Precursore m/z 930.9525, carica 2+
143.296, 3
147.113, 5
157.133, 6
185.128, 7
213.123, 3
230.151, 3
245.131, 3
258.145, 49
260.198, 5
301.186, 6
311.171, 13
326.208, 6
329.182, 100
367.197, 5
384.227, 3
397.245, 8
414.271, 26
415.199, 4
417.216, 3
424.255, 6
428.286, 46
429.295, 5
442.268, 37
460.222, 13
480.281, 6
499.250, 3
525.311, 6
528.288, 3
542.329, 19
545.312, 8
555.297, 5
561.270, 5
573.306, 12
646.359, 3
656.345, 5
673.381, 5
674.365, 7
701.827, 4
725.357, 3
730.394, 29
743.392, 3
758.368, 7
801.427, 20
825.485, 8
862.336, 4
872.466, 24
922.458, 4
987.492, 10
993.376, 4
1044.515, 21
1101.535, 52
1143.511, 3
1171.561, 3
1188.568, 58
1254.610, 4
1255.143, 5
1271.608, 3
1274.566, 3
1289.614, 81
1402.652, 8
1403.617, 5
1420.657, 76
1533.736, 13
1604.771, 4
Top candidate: no peptide assigned
Neutral mass: 1859.890 Da

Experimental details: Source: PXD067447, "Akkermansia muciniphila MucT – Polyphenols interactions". Sample organism: Akkermansia muciniphila ATCC BAA-835. Proteolysis was carried out with trypsin. Mass spectrometer: Orbitrap Exploris 480. Fragmentation method: HCD.